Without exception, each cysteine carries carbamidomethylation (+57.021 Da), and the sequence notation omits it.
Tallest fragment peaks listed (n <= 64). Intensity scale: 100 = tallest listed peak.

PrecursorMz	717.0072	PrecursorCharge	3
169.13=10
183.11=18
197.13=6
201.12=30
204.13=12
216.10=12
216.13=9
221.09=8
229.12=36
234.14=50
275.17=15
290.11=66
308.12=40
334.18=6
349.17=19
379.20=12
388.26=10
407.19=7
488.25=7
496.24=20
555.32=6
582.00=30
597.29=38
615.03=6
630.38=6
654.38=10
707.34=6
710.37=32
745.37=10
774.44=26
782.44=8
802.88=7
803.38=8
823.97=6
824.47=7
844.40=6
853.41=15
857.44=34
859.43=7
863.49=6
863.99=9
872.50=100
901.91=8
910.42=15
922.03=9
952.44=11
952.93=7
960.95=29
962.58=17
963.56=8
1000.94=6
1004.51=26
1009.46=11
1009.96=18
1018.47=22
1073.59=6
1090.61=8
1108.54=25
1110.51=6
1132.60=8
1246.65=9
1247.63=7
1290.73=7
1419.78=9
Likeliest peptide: IDTNTDNENKFFLTFDSK, probability 99%
PTMs: none
Molecular formula: C95H141N23O34
Share of listed intensity explained: 46%
Backbone bonds with an ion: 15 of 17
Protein: Cytochrome c oxidase subunit 2 (BATR1942_05220, A0ABM5LVZ4)
Position in protein: 187-204
Species: Bacillus atrophaeus
Observed mass: 2148.000 Da
Residues whose order the peaks leave open: N7-E8, S17-K18
Annotation: 201.12 is a2, 216.10 is int(TN), 216.13 is y2-18, 229.12 is b2, 234.14 is y2, 349.17 is y3, 496.24 is y4, 597.29 is y5, 710.37 is y6, 745.37 is y12(2+), 802.88 is y13(2+), 803.38 is y13(2+) M+1, 844.40 is y14-18(2+), 853.41 is y14(2+), 857.44 is y7, 901.91 is y15-17(2+), 910.42 is y15(2+), 952.44 is y16-17(2+), 960.95 is y16(2+), 1004.51 is y8, 1009.46 is y17-18(2+), 1009.96 is y17-17(2+), 1018.47 is y17(2+), 1132.60 is y9, 1246.65 is y10
Likely interfering peptide: GSYVPVKETVQGFKEILAGK, 3+, precursor 717.40. Ions: 204.13 is y2, 275.17 is y3, 308.12 is b3, 388.26 is y4, 407.19 is b4, 630.38 is y6, 1419.78 is y13

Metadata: The material is from Bacillus atrophaeus ATCC 9372. Sample conditions: strain: ATCC 9372; material: spores; extract: SDS-PAGE single band, trypsin digest. Enzymatic digestion was performed using trypsin. Tandem mass spectra were obtained on Q Exactive HF.